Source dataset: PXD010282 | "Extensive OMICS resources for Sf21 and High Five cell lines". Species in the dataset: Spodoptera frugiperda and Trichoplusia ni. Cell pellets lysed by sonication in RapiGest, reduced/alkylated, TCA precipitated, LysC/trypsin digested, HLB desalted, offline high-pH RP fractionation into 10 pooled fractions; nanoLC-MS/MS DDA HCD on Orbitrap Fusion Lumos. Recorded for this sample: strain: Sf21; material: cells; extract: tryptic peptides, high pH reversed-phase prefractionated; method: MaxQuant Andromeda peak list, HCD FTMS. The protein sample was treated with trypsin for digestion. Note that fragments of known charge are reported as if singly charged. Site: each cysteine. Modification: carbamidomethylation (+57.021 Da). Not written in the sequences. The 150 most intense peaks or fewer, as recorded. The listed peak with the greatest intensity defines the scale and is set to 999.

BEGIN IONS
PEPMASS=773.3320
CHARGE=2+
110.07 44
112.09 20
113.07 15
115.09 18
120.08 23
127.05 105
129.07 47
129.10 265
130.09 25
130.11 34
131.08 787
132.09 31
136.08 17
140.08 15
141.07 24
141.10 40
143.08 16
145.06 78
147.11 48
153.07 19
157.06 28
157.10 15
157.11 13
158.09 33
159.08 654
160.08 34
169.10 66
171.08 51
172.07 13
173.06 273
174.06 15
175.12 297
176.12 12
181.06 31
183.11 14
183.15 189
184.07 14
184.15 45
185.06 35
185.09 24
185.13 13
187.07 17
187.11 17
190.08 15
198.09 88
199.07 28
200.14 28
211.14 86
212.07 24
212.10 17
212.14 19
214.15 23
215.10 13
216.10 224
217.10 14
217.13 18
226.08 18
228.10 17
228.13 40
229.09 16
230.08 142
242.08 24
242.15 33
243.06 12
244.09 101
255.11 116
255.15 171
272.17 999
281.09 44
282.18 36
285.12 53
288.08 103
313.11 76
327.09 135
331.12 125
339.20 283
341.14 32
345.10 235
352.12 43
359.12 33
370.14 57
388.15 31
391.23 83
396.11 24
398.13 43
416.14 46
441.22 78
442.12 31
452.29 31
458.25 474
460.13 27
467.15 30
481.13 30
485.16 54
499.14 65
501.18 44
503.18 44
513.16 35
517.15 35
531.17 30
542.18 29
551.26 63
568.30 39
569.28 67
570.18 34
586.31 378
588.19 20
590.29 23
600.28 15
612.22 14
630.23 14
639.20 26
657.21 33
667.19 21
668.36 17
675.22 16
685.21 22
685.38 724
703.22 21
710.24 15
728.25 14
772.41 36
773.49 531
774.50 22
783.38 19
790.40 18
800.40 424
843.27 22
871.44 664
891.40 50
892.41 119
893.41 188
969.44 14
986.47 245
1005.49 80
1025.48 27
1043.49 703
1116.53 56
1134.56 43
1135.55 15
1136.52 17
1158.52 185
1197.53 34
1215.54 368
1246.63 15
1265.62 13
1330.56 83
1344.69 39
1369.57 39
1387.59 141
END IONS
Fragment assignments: 112.09 is immonium R-17, 129.07 is AG internal, 131.08 is a(2), 132.09 is a(2) M+1, 141.07 is b(2)-18, 145.06 is GD-28 internal, 157.11 is y(1)-18, 158.09 is y(1)-17, 159.08 is b(2), 160.08 is b(2) M+1, 173.06 is GD internal, 174.06 is GD internal M+1, 175.12 is y(1), 176.12 is y(1) M+1, 187.07 is DA internal, 187.11 is DV-28 internal, 198.09 is b(3)-18, 200.14 is VQ-28 internal, 215.10 is DV internal, 216.10 is b(3), 217.10 is b(3) M+1, 228.13 is VQ internal, 230.08 is GDG internal, 244.09 is AGD internal, 255.15 is y(2)-17, 272.17 is y(2), 288.08 is DGD internal, 313.11 is b(4)-18, 331.12 is b(4), 345.10 is GDGD internal, 359.12 is DGDA internal, 370.14 is b(5)-18, 388.15 is b(5), 441.22 is y(3)-17, 458.25 is y(3), 485.16 is b(6)-18, 503.18 is b(6), 542.18 is b(7)-18, 568.30 is y(4)-18, 569.28 is y(4)-17, 586.31 is y(4), 657.21 is b(8)-18, 668.36 is y(5)-17, 675.22 is b(8), 685.38 is y(5), 728.25 is b(9)-18, 783.38 is y(6)-17, 800.40 is y(6), 843.27 is b(10)-18, 871.44 is y(7), 969.44 is y(8)-17, 986.47 is y(8), 1025.48 is y(9)-18, 1043.49 is y(9), 1158.52 is y(10), 1197.53 is y(11)-18, 1215.54 is y(11), 1330.56 is y(12), 1369.57 is y(13)-18, 1387.59 is y(13)
Candidate peptides:
1) SAGDGDGDADVQWPR: 0.99
PTMs: none | Monoisotopic mass: 1544.6492 Da | Mass error: +0.2 ppm | Explained intensity: 69% | Protein match: tryptophan--tRNA ligase (LOC126910655, A0A9R0DLN8) | Residues: 35-49 | Taxon: Spodoptera frugiperda | Neutral mass: 1544.649 Da